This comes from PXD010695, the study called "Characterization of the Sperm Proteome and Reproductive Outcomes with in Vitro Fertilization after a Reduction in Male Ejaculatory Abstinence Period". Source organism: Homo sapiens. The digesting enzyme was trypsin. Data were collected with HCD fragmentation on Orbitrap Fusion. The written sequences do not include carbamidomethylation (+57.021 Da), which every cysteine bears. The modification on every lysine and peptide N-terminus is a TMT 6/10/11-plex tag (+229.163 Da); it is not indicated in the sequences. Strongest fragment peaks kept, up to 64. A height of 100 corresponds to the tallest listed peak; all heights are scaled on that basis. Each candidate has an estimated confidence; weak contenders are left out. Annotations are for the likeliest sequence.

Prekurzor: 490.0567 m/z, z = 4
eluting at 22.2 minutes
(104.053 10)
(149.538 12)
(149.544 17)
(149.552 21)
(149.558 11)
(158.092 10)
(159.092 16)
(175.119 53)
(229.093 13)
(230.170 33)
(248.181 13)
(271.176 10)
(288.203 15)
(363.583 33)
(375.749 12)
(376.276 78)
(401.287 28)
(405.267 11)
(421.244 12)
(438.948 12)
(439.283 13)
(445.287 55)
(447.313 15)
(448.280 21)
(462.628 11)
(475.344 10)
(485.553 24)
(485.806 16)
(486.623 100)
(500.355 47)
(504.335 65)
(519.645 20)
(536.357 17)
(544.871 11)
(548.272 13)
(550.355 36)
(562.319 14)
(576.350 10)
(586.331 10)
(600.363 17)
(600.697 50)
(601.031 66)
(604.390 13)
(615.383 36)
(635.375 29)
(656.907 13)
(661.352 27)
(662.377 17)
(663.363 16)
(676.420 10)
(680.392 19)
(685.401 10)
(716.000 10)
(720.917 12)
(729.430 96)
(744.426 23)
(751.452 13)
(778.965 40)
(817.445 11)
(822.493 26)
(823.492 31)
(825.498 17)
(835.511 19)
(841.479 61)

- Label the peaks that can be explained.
  175.119 [y1 +R]; 288.203 [y2 +L]; 401.287 [y3 +L]; 500.355 [y4 +V]; 615.383 [y5 +D]; 744.426 [y6 +E]; 841.479 [y7 +P]; 421.244 [y7^2]; 375.749 [b2^2 +KY]; 405.267 [b6^3]; 448.280 [b7^3 +E]; 729.430 [b8^2 +D]; 486.623 [b8^3]; 778.965 [b9^2 +V]; 519.645 [b9^3]; 835.511 [b10^2 +L]; 158.092 [y1-NH3]; 271.176 [y2-NH3]; 445.287 [b3-NH3^2]; 550.355 [b5-NH3^2]; 720.917 [b8-NH3^2]; 485.553 [precursor-H2O^4]; 230.170 [tag ion]; 485.806 [precursor-H2O^4 13C]

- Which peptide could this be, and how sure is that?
  KYRPIPEDVLLR
Match confidence: secure, 99%

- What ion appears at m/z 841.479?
  At m/z 841.479: y7, corresponding to the last 7 residues (PEDVLLR), charge 1+.

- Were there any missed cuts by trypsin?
  n = 1; after K1.

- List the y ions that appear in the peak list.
  y1, y2, y3, y4, y5, y6 and y7.

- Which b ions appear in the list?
  b2, b6, b7, b8, b9 and b10.